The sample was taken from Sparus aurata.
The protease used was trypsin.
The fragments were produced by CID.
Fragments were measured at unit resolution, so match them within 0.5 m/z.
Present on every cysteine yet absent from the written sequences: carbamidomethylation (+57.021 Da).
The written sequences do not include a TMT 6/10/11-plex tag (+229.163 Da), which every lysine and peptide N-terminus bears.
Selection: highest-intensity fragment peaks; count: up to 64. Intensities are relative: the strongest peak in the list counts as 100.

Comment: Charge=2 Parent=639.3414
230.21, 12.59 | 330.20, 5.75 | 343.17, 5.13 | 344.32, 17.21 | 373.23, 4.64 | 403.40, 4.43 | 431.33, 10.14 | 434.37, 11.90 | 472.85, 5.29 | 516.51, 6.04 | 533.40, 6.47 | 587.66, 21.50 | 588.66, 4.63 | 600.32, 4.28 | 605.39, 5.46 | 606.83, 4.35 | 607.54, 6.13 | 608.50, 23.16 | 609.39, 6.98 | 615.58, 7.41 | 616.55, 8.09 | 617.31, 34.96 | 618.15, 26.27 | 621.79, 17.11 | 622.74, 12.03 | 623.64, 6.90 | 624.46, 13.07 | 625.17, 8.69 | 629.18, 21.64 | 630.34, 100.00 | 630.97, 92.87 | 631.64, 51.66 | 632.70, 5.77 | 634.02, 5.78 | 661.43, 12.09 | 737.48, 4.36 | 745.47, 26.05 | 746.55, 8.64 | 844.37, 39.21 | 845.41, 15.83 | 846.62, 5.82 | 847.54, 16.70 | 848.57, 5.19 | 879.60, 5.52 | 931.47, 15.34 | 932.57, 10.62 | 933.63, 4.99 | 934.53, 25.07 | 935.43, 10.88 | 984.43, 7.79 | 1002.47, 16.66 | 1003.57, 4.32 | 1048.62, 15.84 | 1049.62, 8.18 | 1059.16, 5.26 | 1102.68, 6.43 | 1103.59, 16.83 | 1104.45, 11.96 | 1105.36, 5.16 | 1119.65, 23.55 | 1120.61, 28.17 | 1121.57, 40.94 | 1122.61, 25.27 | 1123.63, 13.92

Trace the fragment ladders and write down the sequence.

Neutral precursor mass: 1276.668 Da, from m/z 639.3414 at charge 2+.

In the y series, reading runs from the C-terminus and begins at water plus a proton (19.018):
y(n) 434.37: +415.35 = unidentified residues
y(n) 533.40: +99.03 = V
y(n) 661.43: +128.03 = Q
y(n) 847.54: +186.11 = W
y(n) 934.53: +86.99 = S
Difference between MH+ and the last y ion: 343.15 = N with the terminal +229.16

b ladder, starting at 1.007 for a proton, read from the N-terminus:
b1 344.32: +343.31 = N with the terminal +229.16
b2 431.33: +87.01 = S
b3 617.31: +185.98 = W
b4 745.47: +128.16 = Q
b5 844.37: +98.90 = V
b6 931.47: +87.10 = S
b7 1002.47: +71.00 = A
b8 1103.59: +101.12 = T
How far from the last b ion to MH+ minus water? 156.07 = R

Result: NSWQVSATR, 1276.673 Da (calculated).

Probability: 99%
Explained peaks: precursor-H2O 2+ = 630.34; b5 = 844.37; b3 = 617.31; b4 = 745.47; y8 = 934.53; b1 = 344.32; b8 = 1103.59; y7 = 847.54; b7 = 1002.47; b5 isotope = 845.41; b6 = 931.47; y6 = 661.43; b8 isotope = 1104.45; y4 = 434.37; y8 isotope = 935.43; b6 isotope = 932.57; b2 = 431.33; b4 isotope = 746.55; b7-H2O = 984.43; y5 = 533.40; y3-NH3 = 330.20; y7 isotope = 848.57; a2 = 403.40; b7 isotope = 1003.57; b3-NH3 = 600.32